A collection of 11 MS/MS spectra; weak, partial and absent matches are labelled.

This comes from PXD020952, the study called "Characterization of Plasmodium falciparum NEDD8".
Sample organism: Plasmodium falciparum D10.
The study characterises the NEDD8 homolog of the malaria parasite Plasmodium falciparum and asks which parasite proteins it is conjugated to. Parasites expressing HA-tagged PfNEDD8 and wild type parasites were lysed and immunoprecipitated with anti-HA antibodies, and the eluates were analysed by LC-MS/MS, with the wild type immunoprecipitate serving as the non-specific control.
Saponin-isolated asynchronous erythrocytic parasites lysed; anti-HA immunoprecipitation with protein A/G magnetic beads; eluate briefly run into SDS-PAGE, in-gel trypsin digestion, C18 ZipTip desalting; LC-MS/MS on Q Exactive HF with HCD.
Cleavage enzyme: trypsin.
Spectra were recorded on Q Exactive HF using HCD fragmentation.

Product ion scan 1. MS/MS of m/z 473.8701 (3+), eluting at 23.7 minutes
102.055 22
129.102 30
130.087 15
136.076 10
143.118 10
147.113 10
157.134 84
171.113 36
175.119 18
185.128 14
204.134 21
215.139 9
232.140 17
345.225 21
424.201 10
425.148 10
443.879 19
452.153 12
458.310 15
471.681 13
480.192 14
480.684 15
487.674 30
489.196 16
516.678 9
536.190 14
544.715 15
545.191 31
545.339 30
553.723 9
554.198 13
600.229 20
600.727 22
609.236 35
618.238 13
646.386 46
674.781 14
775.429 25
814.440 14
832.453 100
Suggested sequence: ALEESNYELEGK, carrying a calcium ion in place of two protons (+37.947 Da) at an undetermined site
Confidence: tentative, 40%
Peak annotations: 157.134 a2; 609.236 y10-H2O^2+; 129.102 y1-H2O; 102.055 imm E; 204.134 y2; 544.715 y9-H2O^2+; 130.087 y1-NH3; 674.781 y11^2+; 185.128 b2; 618.238 y10^2+; 147.113 y1; 136.076 imm Y; 553.723 y9^2+

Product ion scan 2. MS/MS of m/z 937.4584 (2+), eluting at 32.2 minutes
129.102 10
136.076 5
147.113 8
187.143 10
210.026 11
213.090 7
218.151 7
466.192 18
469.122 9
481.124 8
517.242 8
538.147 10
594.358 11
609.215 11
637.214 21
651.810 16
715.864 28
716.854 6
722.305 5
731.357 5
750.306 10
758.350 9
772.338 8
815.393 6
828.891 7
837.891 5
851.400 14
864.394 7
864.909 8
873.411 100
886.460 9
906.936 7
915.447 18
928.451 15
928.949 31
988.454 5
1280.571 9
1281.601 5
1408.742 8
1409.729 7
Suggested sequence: unknown

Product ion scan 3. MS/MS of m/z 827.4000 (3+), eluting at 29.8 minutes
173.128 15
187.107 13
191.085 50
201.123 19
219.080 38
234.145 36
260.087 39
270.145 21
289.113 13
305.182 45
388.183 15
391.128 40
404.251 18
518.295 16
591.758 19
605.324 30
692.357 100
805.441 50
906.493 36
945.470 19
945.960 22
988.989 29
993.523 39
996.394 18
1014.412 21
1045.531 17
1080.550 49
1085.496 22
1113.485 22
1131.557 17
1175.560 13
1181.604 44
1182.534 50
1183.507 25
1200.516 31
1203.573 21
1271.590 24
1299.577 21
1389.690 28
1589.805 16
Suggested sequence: unidentified

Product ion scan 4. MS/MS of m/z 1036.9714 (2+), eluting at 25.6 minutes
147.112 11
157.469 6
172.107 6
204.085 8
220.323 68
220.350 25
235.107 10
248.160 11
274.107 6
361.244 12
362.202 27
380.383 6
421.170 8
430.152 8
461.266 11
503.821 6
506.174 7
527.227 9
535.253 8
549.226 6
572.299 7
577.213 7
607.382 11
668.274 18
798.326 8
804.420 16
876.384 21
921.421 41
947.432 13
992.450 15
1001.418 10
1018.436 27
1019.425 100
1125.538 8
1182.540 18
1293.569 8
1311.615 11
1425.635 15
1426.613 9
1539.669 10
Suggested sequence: FSGELNNEGC[Propionamide]FSQQVNTK
Confidence: leaning, 75%
Peak annotations: 362.202 y3; 1182.540 y10; 804.420 y7; 1425.635 y12; 147.112 y1; 461.266 y4; 248.160 y2; 235.107 b2; 1539.669 y13; 1293.569 y11-H2O; 421.170 b4; 1125.538 y9; 572.299 y5-NH3

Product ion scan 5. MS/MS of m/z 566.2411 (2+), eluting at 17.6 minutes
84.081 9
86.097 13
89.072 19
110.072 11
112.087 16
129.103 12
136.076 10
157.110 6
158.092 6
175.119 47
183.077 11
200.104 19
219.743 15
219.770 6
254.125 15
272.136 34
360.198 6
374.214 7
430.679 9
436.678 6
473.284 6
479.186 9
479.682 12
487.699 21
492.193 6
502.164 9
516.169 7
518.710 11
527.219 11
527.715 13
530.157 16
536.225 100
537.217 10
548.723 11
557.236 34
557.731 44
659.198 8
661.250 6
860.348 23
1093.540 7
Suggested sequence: AQYEEIANR, carrying a calcium ion in place of two protons (+37.947 Da) at an undetermined site
Confidence: fairly confident, 90%
Peak annotations: 175.119 y1; 557.731 parent-NH3^2+; 272.136 y2-NH3; 557.236 parent-H2O^2+; 200.104 b2; 530.157 b4; 112.087 imm R-NH3; 86.097 imm L/I; 183.077 b2-NH3; 136.076 imm Y; 502.164 a4; 659.198 b5; 360.198 y3; 473.284 y4; 158.092 y1-NH3; 157.110 y1-H2O

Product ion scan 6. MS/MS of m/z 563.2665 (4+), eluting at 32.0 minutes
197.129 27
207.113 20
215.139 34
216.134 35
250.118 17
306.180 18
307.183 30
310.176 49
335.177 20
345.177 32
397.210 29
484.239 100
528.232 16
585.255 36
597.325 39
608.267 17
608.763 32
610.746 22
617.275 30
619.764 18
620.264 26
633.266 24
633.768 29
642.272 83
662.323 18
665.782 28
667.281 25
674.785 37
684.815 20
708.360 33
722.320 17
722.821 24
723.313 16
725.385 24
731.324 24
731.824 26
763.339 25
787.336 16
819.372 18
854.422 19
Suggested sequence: SKELTTEIDNNIEQISSYK + a calcium ion in place of two protons (+37.947 Da) (site open)
Confidence: fairly confident, 90%
Peak annotations: 484.239 y4; 642.272 b11^2+; 310.176 y2; 597.325 y5; 674.785 y11^2+; 585.255 b10^2+; 216.134 b2; 215.139 int(LT); 708.360 y6-NH3; 345.177 b3; 397.210 y3; 633.768 b11-NH3^2+; 665.782 y11-H2O^2+; 197.129 int(LT-H2O); 731.824 y12^2+ M+1; 763.339 b13^2+; 633.266 b11-H2O^2+; 731.324 y12^2+; 722.821 y12-NH3^2+; 725.385 y6; 854.422 y7; 722.320 y12-H2O^2+; 528.232 b9^2+; 787.336 y13-NH3^2+

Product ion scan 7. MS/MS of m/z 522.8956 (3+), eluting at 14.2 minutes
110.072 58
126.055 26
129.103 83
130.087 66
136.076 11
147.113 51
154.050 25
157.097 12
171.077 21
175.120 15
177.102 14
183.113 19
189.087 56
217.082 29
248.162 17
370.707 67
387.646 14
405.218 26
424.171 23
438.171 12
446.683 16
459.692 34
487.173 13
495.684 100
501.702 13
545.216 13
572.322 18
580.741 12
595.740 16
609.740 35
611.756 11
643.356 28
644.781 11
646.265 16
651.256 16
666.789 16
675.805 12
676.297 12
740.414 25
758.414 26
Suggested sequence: no confident match

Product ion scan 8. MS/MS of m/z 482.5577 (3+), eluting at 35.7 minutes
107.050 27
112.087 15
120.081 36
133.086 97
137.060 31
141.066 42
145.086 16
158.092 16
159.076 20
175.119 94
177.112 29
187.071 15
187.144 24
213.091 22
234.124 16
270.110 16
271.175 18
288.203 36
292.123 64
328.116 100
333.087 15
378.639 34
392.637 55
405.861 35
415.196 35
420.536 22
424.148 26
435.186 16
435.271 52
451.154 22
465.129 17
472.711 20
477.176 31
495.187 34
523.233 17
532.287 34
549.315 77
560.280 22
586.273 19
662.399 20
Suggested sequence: ADTLTDEINFLR and a calcium ion in place of two protons (+37.947 Da), position not fixed by the fragments
Confidence: fairly confident, 90%
Peak annotations: 175.119 y1; 549.315 y4; 435.271 y3; 288.203 y2; 120.081 imm F; 532.287 y4-NH3; 420.536 y10^3+; 472.711 y7^2+; 662.399 y5; 159.076 a2; 271.175 y2-NH3; 523.233 y8^2+; 158.092 y1-NH3; 270.110 b3-H2O; 112.087 imm R-NH3; 187.071 b2

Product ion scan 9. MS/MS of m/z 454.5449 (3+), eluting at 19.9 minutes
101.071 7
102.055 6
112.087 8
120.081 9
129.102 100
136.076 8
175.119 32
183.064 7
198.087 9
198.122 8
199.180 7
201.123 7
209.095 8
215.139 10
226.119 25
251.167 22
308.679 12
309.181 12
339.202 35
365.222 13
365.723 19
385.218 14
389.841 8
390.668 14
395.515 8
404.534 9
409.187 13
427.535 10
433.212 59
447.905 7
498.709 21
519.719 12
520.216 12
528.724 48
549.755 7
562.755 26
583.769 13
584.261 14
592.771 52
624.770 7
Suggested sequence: IKFEM[Oxidation]EQNLR and a calcium ion in place of two protons (+37.947 Da), position not fixed by the fragments
Confidence: doubtful, 25%
Peak annotations: 433.212 parent-CH4SO^3+; 592.771 y9-CH4SO^2+; 175.119 y1; 385.218 y3-NH3; 120.081 imm F; 112.087 imm R-NH3; 101.071 imm Q; 624.770 y9^2+; 102.055 imm E

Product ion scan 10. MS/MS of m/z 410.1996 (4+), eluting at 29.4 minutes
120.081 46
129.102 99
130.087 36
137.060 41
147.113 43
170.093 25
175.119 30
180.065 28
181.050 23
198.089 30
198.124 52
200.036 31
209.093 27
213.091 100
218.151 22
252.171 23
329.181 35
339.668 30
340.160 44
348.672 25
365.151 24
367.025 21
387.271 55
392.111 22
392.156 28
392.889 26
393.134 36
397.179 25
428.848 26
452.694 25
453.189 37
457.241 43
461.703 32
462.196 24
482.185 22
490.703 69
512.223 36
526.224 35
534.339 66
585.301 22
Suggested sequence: NKLNDLEDALQQAK plus a calcium ion in place of two protons (+37.947 Da), site not determined
Confidence: tentative, 40%
Peak annotations: 129.102 y1-H2O; 490.703 b8^2+; 147.113 y1; 457.241 y4-NH3; 130.087 y1-NH3; 329.181 y3-NH3; 526.224 b9^2+; 461.703 y8-H2O^2+; 462.196 y8-NH3^2+; 482.185 b8-NH3^2+; 218.151 y2; 585.301 b5

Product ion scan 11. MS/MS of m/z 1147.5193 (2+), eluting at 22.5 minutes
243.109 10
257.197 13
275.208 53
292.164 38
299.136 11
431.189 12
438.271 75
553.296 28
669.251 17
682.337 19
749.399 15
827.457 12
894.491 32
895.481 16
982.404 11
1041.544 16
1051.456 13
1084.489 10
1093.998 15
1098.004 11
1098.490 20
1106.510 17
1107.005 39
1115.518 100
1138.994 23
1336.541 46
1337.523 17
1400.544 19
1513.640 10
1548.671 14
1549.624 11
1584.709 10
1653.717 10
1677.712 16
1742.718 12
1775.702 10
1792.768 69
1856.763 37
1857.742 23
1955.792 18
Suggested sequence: TSQNSELNNM[Oxidation]QDLVEDYKK and a sodium ion in place of a proton (+21.982 Da), position not fixed by the fragments
Confidence: tentative, 40%
Peak annotations: 1115.518 parent-CH4SO^2+; 438.271 y3; 1792.768 b16-CH4SO; 275.208 y2; 1336.541 b12-CH4SO; 1856.763 b16; 894.491 y7; 553.296 y4; 1138.994 parent-NH3^2+; 1400.544 b12; 682.337 y5; 669.251 b6; 257.197 y2-H2O; 431.189 b4; 299.136 b3-H2O; 1513.640 b13